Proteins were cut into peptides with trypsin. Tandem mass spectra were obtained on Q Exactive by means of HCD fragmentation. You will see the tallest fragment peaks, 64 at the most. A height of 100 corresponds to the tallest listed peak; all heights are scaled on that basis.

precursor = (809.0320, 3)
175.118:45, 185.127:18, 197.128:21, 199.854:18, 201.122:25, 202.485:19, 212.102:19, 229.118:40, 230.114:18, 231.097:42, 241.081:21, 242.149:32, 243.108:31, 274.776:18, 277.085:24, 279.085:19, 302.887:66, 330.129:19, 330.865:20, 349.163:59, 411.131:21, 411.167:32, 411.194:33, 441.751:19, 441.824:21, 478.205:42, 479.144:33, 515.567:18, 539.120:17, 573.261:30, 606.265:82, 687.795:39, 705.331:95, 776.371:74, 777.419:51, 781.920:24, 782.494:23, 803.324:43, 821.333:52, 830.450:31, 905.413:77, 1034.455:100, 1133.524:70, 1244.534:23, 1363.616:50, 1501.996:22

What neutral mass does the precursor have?
Subtract 1.00728 from the m/z and multiply the result by 3: 2424.074 Da.

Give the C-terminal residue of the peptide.
That is arginine (R).

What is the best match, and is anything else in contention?
M[+15.9949]ESDLTQLQTEVEEAVQEC[+71.0371]R
Confidence: fairly high, 90%

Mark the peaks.
175.118 = y(1); 201.122 = int DL-CO; 212.102 = int TQ-H2O; 229.118 = int DL; 230.114 = int TQ; 231.097 = y(3)-NH3^2; 242.149 = int QL; 277.085 = b(2); 330.129 = int EEA; 349.163 = y(2); 478.205 = y(3); 479.144 = b(4); 606.265 = y(4); 705.331 = y(5); 776.371 = y(6); 803.324 = b(7)-H2O; 821.333 = b(7); 905.413 = y(7); 1034.455 = y(8); 1133.524 = y(9); 1363.616 = y(11)